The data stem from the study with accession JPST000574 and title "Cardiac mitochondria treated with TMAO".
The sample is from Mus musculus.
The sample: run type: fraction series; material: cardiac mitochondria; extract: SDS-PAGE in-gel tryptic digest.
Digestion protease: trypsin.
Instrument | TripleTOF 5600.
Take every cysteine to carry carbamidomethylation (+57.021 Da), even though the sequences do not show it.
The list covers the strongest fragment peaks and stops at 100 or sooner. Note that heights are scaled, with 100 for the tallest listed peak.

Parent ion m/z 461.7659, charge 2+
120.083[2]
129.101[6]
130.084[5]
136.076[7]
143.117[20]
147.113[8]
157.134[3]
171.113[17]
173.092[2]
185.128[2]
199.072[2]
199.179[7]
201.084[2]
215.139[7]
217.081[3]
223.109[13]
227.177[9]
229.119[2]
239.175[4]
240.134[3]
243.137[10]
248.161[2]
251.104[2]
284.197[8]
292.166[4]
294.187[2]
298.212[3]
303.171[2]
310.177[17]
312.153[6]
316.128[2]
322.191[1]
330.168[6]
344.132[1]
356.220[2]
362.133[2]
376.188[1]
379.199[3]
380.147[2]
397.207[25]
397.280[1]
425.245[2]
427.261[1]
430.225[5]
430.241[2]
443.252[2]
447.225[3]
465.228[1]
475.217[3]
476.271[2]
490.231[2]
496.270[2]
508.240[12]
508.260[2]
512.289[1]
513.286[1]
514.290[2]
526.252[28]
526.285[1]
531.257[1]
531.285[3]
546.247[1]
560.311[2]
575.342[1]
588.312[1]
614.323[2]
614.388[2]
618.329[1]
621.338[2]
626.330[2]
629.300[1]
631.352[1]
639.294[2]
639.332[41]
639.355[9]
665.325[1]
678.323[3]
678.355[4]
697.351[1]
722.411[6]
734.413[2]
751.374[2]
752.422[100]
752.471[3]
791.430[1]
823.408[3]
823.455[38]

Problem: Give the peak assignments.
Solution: {"129.101": "y1-18", "130.084": "y1-17", "136.076": "immonium Y", "143.117": "a2", "147.113": "y1", "157.134": "int AI-28", "171.113": "b2", "185.128": "int AI", "199.072": "int ES-18", "199.179": "int II-28", "217.081": "int ES", "223.109": "int SY-28", "227.177": "int II", "251.104": "int SY", "284.197": "b3", "292.166": "y2-18", "298.212": "int AII", "310.177": "y2", "312.153": "int IES-18", "330.168": "int IES", "356.220": "int IIE", "362.133": "int ESY-18", "379.199": "y3-18", "380.147": "int ESY", "397.207": "y3", "397.280": "b4", "443.252": "int IIES", "508.240": "y4-18", "526.252": "y4", "639.332": "y5", "734.413": "y6-18", "752.422": "y6", "823.455": "y7"}

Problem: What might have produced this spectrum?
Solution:
  VAIIESYK: 0.99